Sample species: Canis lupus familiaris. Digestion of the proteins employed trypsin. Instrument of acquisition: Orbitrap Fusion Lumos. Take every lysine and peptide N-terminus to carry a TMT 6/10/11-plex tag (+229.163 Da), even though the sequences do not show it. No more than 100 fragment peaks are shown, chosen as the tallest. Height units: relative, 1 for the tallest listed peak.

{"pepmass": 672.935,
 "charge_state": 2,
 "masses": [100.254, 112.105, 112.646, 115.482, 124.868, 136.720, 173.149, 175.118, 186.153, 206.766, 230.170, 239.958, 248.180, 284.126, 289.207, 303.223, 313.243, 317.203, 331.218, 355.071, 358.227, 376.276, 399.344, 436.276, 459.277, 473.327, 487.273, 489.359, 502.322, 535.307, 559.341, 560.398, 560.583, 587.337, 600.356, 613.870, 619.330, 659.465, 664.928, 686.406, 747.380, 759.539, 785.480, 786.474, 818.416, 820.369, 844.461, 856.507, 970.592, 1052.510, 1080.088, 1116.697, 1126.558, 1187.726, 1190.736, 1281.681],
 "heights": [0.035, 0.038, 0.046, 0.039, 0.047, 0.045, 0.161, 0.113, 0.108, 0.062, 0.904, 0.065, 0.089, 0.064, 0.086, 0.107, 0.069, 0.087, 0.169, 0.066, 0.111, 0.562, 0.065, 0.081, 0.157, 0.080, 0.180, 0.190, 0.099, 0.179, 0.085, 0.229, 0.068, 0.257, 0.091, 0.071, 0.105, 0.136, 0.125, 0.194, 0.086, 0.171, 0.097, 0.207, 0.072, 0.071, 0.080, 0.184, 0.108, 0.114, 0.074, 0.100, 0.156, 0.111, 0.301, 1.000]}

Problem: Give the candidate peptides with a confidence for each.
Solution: TQQVVAIK
Estimated probability: 0.99

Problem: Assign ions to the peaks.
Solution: 230.170 (whole tag) | 303.223 (a1) | 331.218 (b1) | 376.276 (y1) | 459.277 (b2) | 489.359 (y2) | 559.341 (a3) | 560.398 (y3) | 587.337 (b3) | 659.465 (y4) | 686.406 (b4) | 785.480 (b5) | 856.507 (b6)

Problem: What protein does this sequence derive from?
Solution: non-specific serine/threonine protein kinase (STK26, A0A8C0TLW3), residues 46 to 53.

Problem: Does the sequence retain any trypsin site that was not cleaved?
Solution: Missed cleavages: none.

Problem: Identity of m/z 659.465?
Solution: m/z 659.465 is assigned as y4, that is, the last 4 residues (VAIK), charge 1+.